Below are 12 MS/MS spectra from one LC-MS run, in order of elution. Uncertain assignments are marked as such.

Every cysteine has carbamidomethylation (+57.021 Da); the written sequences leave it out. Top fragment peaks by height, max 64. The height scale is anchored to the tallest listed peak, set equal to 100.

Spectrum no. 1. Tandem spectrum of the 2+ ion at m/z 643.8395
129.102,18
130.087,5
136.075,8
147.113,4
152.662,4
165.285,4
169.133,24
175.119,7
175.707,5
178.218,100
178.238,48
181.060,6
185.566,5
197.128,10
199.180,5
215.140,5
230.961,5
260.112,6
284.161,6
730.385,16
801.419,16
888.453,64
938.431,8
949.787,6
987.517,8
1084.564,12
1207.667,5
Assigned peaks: y1 +R 175.119, y7 730.385, y8 +A 801.419, y9 +S 888.453, y10 +V 987.517, y11 +P 1084.564, internal PVS 284.161
Top candidate: TTPVSASPSVNAR - almost certain
Error: +1.4 ppm; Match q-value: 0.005; Order taken from the database: S7-A12

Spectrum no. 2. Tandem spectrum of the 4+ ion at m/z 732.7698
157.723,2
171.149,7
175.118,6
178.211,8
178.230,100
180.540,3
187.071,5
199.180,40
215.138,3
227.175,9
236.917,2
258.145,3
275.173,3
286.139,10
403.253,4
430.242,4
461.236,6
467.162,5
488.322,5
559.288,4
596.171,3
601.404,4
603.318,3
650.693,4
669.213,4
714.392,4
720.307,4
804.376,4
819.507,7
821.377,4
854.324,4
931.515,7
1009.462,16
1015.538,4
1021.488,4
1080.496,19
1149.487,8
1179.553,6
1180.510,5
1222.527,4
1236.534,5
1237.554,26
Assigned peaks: no ion series assigned
Top candidate: unknown

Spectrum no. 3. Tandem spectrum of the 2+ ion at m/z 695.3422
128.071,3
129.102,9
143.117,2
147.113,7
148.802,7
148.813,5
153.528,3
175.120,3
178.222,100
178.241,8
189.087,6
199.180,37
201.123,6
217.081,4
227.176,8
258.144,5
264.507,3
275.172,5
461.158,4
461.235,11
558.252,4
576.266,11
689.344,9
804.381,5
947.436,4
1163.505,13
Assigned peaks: no ion series assigned
Top candidate: no confident match

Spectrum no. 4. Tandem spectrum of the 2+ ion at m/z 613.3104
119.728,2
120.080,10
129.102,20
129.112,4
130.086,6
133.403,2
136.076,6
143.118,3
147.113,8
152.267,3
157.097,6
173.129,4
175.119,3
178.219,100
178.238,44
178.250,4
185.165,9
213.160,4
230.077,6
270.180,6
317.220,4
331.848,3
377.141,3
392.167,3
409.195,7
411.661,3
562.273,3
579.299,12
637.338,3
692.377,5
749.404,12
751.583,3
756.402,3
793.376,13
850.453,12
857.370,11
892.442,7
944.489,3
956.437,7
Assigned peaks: y1 +K 147.113, y7 857.370, y8 +V 956.437, b2 +GV 157.097, b3 +L 270.180, y1-NH3 130.086, y7-CH4SO 793.376, y8-CH4SO 892.442, a2 129.102, imm. Y 136.076
Top candidate: GVLVDDIM[+15.9949]GYK - more likely than not

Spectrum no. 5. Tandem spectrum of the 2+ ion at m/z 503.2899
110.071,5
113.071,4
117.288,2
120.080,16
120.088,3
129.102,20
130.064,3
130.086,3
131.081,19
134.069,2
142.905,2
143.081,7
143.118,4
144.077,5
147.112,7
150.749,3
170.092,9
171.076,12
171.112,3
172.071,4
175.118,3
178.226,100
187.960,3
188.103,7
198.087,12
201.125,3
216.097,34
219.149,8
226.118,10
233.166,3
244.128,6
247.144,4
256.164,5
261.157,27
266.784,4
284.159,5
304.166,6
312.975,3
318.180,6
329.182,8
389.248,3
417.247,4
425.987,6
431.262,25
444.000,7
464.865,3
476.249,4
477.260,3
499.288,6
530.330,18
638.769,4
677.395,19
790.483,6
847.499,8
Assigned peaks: y1 +K 147.112, y2 +N 261.157, y3 +G 318.180, y4 +V 417.247, y5 +L 530.330, b4 476.249, y1-H2O 129.102, y1-NH3 130.086, y2-NH3 244.128
Top candidate: KYSPLVGNK - more likely than not

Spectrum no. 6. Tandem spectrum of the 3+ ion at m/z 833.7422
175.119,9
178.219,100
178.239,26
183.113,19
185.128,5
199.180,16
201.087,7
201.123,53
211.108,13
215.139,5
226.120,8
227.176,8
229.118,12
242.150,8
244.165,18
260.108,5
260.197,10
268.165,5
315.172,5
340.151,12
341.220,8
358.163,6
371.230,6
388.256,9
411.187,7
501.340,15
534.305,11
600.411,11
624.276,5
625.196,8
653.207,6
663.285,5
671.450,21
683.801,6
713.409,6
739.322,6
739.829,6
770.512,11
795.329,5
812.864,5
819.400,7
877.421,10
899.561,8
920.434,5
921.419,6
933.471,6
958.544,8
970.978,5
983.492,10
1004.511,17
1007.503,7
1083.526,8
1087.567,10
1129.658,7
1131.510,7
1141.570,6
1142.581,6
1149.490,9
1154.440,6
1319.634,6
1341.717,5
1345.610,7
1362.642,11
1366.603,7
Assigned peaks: no ion series assigned
Top candidate: no confident match

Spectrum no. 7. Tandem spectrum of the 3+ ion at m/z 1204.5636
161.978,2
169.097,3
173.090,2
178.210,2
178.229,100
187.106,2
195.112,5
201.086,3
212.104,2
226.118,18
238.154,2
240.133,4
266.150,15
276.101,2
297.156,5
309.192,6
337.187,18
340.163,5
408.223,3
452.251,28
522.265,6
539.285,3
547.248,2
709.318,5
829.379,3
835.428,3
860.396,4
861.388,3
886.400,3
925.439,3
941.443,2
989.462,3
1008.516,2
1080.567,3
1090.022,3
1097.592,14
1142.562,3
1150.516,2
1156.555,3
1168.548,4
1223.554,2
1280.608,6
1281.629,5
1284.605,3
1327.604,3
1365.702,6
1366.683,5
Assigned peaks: no ion series assigned
Top candidate: unknown

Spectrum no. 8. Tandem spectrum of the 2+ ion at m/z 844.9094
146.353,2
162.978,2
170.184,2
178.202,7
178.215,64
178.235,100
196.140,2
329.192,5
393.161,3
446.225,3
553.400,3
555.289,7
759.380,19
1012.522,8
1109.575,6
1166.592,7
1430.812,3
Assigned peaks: y3 +PGR 329.192, y7 759.380, y10 +PGV 1012.522, y11 +P 1109.575, y11++ 555.289, y12 +G 1166.592
Top candidate: FDPYGPPGVPGFEPGR - highly likely
Error: +2.8 ppm; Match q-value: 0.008; Order taken from the database: F1-Y4, P7-V9, P10-E13, P14-R16

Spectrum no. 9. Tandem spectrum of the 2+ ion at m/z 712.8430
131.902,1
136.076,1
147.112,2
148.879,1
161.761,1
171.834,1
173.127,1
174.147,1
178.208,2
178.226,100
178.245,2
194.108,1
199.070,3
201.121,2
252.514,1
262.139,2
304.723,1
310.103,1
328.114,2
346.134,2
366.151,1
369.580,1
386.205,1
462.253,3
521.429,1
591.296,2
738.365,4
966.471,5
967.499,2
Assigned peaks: y1 +K 147.112, y2 +D 262.139, y4 +SI 462.253, y5 +E 591.296, y6 +F 738.365, y8 +DI 966.471, b2-H2O 199.070, b3-H2O 328.114
Top candidate: ESEIDIFESIDK - highly likely
Error: -0.3 ppm; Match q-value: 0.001; Order taken from the database: E1-I4, D5-I6, S9-I10

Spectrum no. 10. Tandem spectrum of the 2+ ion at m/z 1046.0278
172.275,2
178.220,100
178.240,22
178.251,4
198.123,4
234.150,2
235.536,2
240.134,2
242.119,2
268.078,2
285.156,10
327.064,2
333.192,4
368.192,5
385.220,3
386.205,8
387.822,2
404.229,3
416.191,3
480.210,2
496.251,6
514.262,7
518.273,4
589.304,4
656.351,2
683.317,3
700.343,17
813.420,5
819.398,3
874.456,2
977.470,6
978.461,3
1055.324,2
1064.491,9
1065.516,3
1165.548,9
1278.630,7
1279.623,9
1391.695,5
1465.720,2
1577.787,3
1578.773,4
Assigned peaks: y10 1278.630, y11 +L 1391.695, y12 +W 1577.787, b6 514.262, b7 +W 700.343, b8 +L 813.420, b6-H2O 496.251, b7-NH3 683.317, y10 isotope 1279.623
Top candidate: GGNSVVWLRKFSEEM[+15.9949]AHK - about even

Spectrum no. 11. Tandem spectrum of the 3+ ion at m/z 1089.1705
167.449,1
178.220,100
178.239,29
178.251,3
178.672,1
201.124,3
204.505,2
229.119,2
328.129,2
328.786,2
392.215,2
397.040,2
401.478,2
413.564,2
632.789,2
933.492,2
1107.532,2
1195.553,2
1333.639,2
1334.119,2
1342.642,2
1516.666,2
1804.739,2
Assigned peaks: no ion series assigned
Top candidate: unknown

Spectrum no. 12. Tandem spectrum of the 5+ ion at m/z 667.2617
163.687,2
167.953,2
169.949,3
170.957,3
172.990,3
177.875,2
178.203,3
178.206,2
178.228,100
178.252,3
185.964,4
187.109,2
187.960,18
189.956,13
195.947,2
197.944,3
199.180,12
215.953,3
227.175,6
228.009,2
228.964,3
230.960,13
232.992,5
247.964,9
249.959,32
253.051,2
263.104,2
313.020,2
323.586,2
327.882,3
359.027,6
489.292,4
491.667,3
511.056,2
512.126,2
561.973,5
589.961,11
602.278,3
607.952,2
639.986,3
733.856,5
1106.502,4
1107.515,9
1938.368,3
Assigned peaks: no ion series assigned
Top candidate: no peptide assigned

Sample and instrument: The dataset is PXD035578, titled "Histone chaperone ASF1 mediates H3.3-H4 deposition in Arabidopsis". Sample: Arabidopsis thaliana. Sample conditions: strain: Col-0; method: IP-MS, 140 min gradient, Orbitrap. The digestion used trypsin. Precursors were fragmented using HCD.